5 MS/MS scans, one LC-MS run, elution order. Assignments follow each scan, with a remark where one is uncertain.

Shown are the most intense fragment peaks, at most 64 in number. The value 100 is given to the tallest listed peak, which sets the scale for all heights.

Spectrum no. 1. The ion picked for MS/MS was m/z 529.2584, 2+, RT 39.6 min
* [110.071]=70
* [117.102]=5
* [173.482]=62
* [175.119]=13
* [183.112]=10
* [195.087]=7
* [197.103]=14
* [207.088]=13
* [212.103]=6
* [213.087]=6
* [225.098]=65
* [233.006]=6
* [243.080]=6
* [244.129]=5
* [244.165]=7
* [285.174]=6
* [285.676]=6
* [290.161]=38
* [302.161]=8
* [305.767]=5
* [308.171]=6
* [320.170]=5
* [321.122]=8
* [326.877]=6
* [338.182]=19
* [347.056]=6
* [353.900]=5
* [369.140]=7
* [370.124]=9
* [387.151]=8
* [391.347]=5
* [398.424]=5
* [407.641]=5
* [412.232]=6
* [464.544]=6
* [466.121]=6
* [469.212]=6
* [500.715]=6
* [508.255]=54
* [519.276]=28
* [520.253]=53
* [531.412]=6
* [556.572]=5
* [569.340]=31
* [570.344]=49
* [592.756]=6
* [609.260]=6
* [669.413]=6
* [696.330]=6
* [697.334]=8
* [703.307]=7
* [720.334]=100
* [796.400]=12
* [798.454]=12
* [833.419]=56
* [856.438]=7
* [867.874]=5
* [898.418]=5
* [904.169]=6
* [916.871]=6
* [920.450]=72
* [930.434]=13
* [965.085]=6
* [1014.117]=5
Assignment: HSLPDGIM[+31.9898]R
Est. probability: 0.90
Precursor mass error: +0.0 ppm
From protein: Adenosylhomocysteinase (CHLRE_03g204250v5, A8IXE0)
Marked peaks:
* [110.071]=70 [immonium H]
* [117.102]=5 [none]
* [173.482]=62 [none]
* [175.119]=13 [y(1)]
* [183.112]=10 [none]
* [195.087]=7 [none]
* [197.103]=14 [a(2)]
* [207.088]=13 [b(2)-H2O]
* [212.103]=6 [none]
* [213.087]=6 [PD internal]
* [225.098]=65 [b(2)]
* [233.006]=6 [none]
* [243.080]=6 [none]
* [244.129]=5 [none]
* [244.165]=7 [none]
* [285.174]=6 [none]
* [285.676]=6 [none]
* [290.161]=38 [none]
* [302.161]=8 [none]
* [305.767]=5 [none]
* [308.171]=6 [none]
* [320.170]=5 [b(3)-H2O]
* [321.122]=8 [y(2)-NH3]
* [326.877]=6 [none]
* [338.182]=19 [b(3)]
* [347.056]=6 [none]
* [353.900]=5 [none]
* [369.140]=7 [none]
* [370.124]=9 [none]
* [387.151]=8 [none]
* [391.347]=5 [none]
* [398.424]=5 [none]
* [407.641]=5 [none]
* [412.232]=6 [none]
* [464.544]=6 [none]
* [466.121]=6 [none]
* [469.212]=6 [none]
* [500.715]=6 [none]
* [508.255]=54 [y(4)]
* [519.276]=28 [none]
* [520.253]=53 [precursor-H2O^2]
* [531.412]=6 [none]
* [556.572]=5 [none]
* [569.340]=31 [none]
* [570.344]=49 [none]
* [592.756]=6 [none]
* [609.260]=6 [none]
* [669.413]=6 [none]
* [696.330]=6 [none]
* [697.334]=8 [none]
* [703.307]=7 [y(6)-NH3]
* [720.334]=100 [y(6)]
* [796.400]=12 [none]
* [798.454]=12 [none]
* [833.419]=56 [y(7)]
* [856.438]=7 [none]
* [867.874]=5 [none]
* [898.418]=5 [none]
* [904.169]=6 [none]
* [916.871]=6 [none]
* [920.450]=72 [y(8)]
* [930.434]=13 [none]
* [965.085]=6 [none]
* [1014.117]=5 [none]

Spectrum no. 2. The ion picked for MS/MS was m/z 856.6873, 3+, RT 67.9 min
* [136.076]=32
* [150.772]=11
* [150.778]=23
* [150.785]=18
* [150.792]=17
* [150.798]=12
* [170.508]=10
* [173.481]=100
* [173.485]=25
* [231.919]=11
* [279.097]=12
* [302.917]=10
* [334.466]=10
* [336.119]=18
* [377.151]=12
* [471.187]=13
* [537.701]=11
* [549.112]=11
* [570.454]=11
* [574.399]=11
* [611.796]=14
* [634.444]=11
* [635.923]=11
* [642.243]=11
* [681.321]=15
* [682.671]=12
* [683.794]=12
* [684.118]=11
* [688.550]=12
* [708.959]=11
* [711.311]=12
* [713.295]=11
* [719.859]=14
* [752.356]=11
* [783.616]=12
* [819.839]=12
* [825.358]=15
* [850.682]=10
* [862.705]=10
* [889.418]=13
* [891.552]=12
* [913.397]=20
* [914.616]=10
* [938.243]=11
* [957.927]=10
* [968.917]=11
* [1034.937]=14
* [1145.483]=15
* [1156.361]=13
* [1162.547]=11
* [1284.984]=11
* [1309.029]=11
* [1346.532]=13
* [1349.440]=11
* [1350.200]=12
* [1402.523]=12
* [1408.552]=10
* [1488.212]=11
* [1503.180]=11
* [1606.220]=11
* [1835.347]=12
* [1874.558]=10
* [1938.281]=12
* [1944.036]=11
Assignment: YDGYDQLSM[+15.9949]GDSC[+57.0215]GIHASGAGFDK selected as M+1
Est. probability: 0.90
From protein: Uncharacterized protein (CHLRE_13g573250v5, A8HSU1)
Marked peaks:
* [136.076]=32 [immonium Y]
* [150.772]=11 [none]
* [150.778]=23 [none]
* [150.785]=18 [none]
* [150.792]=17 [none]
* [150.798]=12 [none]
* [170.508]=10 [none]
* [173.481]=100 [none]
* [173.485]=25 [none]
* [231.919]=11 [none]
* [279.097]=12 [b(2)]
* [302.917]=10 [none]
* [334.466]=10 [none]
* [336.119]=18 [b(3)]
* [377.151]=12 [none]
* [471.187]=13 [none]
* [537.701]=11 [none]
* [549.112]=11 [none]
* [570.454]=11 [none]
* [574.399]=11 [none]
* [611.796]=14 [none]
* [634.444]=11 [none]
* [635.923]=11 [none]
* [642.243]=11 [none]
* [681.321]=15 [y(7)]
* [682.671]=12 [none]
* [683.794]=12 [none]
* [684.118]=11 [none]
* [688.550]=12 [none]
* [708.959]=11 [none]
* [711.311]=12 [y(14)^2]
* [713.295]=11 [none]
* [719.859]=14 [none]
* [752.356]=11 [y(8)]
* [783.616]=12 [none]
* [819.839]=12 [none]
* [825.358]=15 [none]
* [850.682]=10 [precursor-NH3^3]
* [862.705]=10 [none]
* [889.418]=13 [y(9)]
* [891.552]=12 [none]
* [913.397]=20 [y(18)^2]
* [914.616]=10 [none]
* [938.243]=11 [none]
* [957.927]=10 [none]
* [968.917]=11 [y(19)-NH3^2]
* [1034.937]=14 [y(20)^2]
* [1145.483]=15 [none]
* [1156.361]=13 [none]
* [1162.547]=11 [none]
* [1284.984]=11 [none]
* [1309.029]=11 [none]
* [1346.532]=13 [none]
* [1349.440]=11 [none]
* [1350.200]=12 [none]
* [1402.523]=12 [none]
* [1408.552]=10 [none]
* [1488.212]=11 [none]
* [1503.180]=11 [none]
* [1606.220]=11 [none]
* [1835.347]=12 [none]
* [1874.558]=10 [none]
* [1938.281]=12 [none]
* [1944.036]=11 [none]

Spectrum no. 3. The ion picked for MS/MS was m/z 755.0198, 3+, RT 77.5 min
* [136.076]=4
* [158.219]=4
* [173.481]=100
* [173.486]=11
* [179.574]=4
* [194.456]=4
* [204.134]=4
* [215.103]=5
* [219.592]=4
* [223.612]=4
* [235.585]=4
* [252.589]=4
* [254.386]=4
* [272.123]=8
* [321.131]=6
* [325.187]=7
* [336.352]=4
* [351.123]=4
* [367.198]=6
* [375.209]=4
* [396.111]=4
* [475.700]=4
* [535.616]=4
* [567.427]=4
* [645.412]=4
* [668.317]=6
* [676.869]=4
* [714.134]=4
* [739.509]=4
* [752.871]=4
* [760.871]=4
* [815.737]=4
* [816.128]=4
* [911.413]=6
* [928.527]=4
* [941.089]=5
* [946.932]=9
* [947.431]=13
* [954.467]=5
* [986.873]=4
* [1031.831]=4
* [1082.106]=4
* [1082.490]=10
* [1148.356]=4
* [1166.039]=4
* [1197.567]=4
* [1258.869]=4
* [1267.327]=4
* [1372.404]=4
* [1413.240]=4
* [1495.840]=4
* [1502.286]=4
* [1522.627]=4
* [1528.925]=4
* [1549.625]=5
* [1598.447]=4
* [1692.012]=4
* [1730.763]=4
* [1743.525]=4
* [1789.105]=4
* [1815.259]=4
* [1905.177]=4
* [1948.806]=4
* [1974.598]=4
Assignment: VN[+0.9840]GVASDDAVHGWGGPGGYVYGK
Est. probability: 0.90
Precursor mass error: +1.5 ppm
From protein: methylenetetrahydrofolate reductase (NADH) (CHLRE_10g433600v5, A0A2K3DA10)
Marked peaks:
* [136.076]=4 [immonium Y]
* [158.219]=4 [none]
* [173.481]=100 [none]
* [173.486]=11 [none]
* [179.574]=4 [none]
* [194.456]=4 [none]
* [204.134]=4 [y(2)]
* [215.103]=5 [b(2)]
* [219.592]=4 [none]
* [223.612]=4 [none]
* [235.585]=4 [none]
* [252.589]=4 [none]
* [254.386]=4 [none]
* [272.123]=8 [b(3)]
* [321.131]=6 [none]
* [325.187]=7 [none]
* [336.352]=4 [none]
* [351.123]=4 [none]
* [367.198]=6 [y(3)]
* [375.209]=4 [none]
* [396.111]=4 [none]
* [475.700]=4 [none]
* [535.616]=4 [none]
* [567.427]=4 [none]
* [645.412]=4 [none]
* [668.317]=6 [none]
* [676.869]=4 [none]
* [714.134]=4 [none]
* [739.509]=4 [none]
* [752.871]=4 [y(15)^2]
* [760.871]=4 [none]
* [815.737]=4 [none]
* [816.128]=4 [none]
* [911.413]=6 [y(18)^2]
* [928.527]=4 [none]
* [941.089]=5 [none]
* [946.932]=9 [y(19)^2]
* [947.431]=13 [y(19)^2 isotope]
* [954.467]=5 [y(10)]
* [986.873]=4 [none]
* [1031.831]=4 [none]
* [1082.106]=4 [none]
* [1082.490]=10 [y(22)^2]
* [1148.356]=4 [none]
* [1166.039]=4 [none]
* [1197.567]=4 [y(12)]
* [1258.869]=4 [none]
* [1267.327]=4 [none]
* [1372.404]=4 [none]
* [1413.240]=4 [none]
* [1495.840]=4 [none]
* [1502.286]=4 [none]
* [1522.627]=4 [none]
* [1528.925]=4 [none]
* [1549.625]=5 [none]
* [1598.447]=4 [none]
* [1692.012]=4 [none]
* [1730.763]=4 [none]
* [1743.525]=4 [none]
* [1789.105]=4 [none]
* [1815.259]=4 [none]
* [1905.177]=4 [none]
* [1948.806]=4 [none]
* [1974.598]=4 [none]

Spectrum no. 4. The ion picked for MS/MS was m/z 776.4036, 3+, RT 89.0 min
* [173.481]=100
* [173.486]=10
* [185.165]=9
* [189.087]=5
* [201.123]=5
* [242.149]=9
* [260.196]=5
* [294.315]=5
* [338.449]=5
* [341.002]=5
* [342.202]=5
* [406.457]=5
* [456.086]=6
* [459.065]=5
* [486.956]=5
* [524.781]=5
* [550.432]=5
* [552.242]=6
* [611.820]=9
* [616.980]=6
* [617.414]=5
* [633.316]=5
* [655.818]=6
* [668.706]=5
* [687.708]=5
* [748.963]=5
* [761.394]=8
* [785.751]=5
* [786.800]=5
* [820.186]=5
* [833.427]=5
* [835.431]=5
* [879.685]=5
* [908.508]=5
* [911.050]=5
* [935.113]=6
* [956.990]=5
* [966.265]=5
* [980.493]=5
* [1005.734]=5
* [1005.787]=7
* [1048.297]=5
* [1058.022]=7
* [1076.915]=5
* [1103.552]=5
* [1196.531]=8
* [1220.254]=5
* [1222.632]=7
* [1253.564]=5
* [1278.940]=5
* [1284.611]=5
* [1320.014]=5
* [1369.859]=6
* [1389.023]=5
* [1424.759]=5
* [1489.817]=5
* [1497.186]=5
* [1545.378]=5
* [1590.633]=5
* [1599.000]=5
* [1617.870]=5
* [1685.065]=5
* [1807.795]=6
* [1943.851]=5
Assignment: IVEAEYVGIEPGPEHFGQVVR selected as M+2
Est. probability: 0.55
Other contenders: none of these [0.45]
Marked peaks:
* [173.481]=100 [none]
* [173.486]=10 [none]
* [185.165]=9 [a(2)]
* [189.087]=5 [none]
* [201.123]=5 [none]
* [242.149]=9 [none]
* [260.196]=5 [none]
* [294.315]=5 [none]
* [338.449]=5 [none]
* [341.002]=5 [none]
* [342.202]=5 [b(3)]
* [406.457]=5 [none]
* [456.086]=6 [none]
* [459.065]=5 [none]
* [486.956]=5 [none]
* [524.781]=5 [none]
* [550.432]=5 [none]
* [552.242]=6 [none]
* [611.820]=9 [y(11)^2]
* [616.980]=6 [none]
* [617.414]=5 [none]
* [633.316]=5 [none]
* [655.818]=6 [none]
* [668.706]=5 [none]
* [687.708]=5 [none]
* [748.963]=5 [none]
* [761.394]=8 [y(14)^2]
* [785.751]=5 [none]
* [786.800]=5 [none]
* [820.186]=5 [none]
* [833.427]=5 [none]
* [835.431]=5 [none]
* [879.685]=5 [none]
* [908.508]=5 [none]
* [911.050]=5 [none]
* [935.113]=6 [none]
* [956.990]=5 [none]
* [966.265]=5 [none]
* [980.493]=5 [none]
* [1005.734]=5 [none]
* [1005.787]=7 [none]
* [1048.297]=5 [none]
* [1058.022]=7 [none]
* [1076.915]=5 [none]
* [1103.552]=5 [b(10)]
* [1196.531]=8 [none]
* [1220.254]=5 [none]
* [1222.632]=7 [y(11)]
* [1253.564]=5 [none]
* [1278.940]=5 [none]
* [1284.611]=5 [none]
* [1320.014]=5 [none]
* [1369.859]=6 [none]
* [1389.023]=5 [none]
* [1424.759]=5 [none]
* [1489.817]=5 [none]
* [1497.186]=5 [none]
* [1545.378]=5 [none]
* [1590.633]=5 [none]
* [1599.000]=5 [none]
* [1617.870]=5 [none]
* [1685.065]=5 [none]
* [1807.795]=6 [none]
* [1943.851]=5 [none]

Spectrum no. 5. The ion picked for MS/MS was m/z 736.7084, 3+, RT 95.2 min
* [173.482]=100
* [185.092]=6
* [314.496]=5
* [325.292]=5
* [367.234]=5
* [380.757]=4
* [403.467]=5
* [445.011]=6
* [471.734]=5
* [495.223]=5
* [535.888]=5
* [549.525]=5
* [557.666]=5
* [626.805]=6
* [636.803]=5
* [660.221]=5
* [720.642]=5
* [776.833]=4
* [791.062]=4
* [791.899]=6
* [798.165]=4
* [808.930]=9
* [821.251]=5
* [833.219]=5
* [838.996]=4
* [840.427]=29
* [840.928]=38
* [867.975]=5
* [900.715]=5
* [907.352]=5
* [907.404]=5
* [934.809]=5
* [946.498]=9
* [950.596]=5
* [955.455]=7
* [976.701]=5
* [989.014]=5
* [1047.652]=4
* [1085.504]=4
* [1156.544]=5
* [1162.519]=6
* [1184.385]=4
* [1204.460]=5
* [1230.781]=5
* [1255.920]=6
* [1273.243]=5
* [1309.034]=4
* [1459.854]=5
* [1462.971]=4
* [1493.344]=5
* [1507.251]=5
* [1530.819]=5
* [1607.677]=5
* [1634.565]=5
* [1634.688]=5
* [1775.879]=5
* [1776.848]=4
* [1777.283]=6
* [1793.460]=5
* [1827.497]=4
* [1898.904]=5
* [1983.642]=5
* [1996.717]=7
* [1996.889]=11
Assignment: ETSPLPVAVYHVSGEYAM[+15.9949]LK selected as M+1
Est. probability: 0.60
Other contenders: none of these [0.40]
Marked peaks:
* [173.482]=100 [none]
* [185.092]=6 [none]
* [314.496]=5 [none]
* [325.292]=5 [none]
* [367.234]=5 [none]
* [380.757]=4 [none]
* [403.467]=5 [none]
* [445.011]=6 [none]
* [471.734]=5 [none]
* [495.223]=5 [none]
* [535.888]=5 [none]
* [549.525]=5 [none]
* [557.666]=5 [none]
* [626.805]=6 [none]
* [636.803]=5 [none]
* [660.221]=5 [none]
* [720.642]=5 [none]
* [776.833]=4 [none]
* [791.062]=4 [none]
* [791.899]=6 [y(14)^2]
* [798.165]=4 [none]
* [808.930]=9 [none]
* [821.251]=5 [none]
* [833.219]=5 [none]
* [838.996]=4 [none]
* [840.427]=29 [y(15)^2]
* [840.928]=38 [y(15)^2 isotope]
* [867.975]=5 [none]
* [900.715]=5 [none]
* [907.352]=5 [none]
* [907.404]=5 [none]
* [934.809]=5 [none]
* [946.498]=9 [none]
* [950.596]=5 [none]
* [955.455]=7 [none]
* [976.701]=5 [none]
* [989.014]=5 [y(18)^2]
* [1047.652]=4 [none]
* [1085.504]=4 [none]
* [1156.544]=5 [none]
* [1162.519]=6 [none]
* [1184.385]=4 [none]
* [1204.460]=5 [none]
* [1230.781]=5 [none]
* [1255.920]=6 [none]
* [1273.243]=5 [none]
* [1309.034]=4 [none]
* [1459.854]=5 [none]
* [1462.971]=4 [none]
* [1493.344]=5 [none]
* [1507.251]=5 [none]
* [1530.819]=5 [none]
* [1607.677]=5 [none]
* [1634.565]=5 [none]
* [1634.688]=5 [none]
* [1775.879]=5 [y(16)-NH3]
* [1776.848]=4 [none]
* [1777.283]=6 [none]
* [1793.460]=5 [none]
* [1827.497]=4 [none]
* [1898.904]=5 [none]
* [1983.642]=5 [none]
* [1996.717]=7 [none]
* [1996.889]=11 [none]

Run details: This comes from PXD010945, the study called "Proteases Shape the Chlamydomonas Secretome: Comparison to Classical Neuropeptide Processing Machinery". Sample species: Chlamydomonas reinhardtii. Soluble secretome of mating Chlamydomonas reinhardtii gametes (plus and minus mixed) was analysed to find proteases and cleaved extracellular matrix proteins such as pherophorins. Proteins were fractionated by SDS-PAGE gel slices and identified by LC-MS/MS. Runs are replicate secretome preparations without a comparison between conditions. Conditions of this sample: material: soluble secretome of mating gametes; extract: SDS-PAGE gel slice, tryptic digest. The digestion used trypsin. Instrument = Orbitrap Fusion; fragmentation = HCD.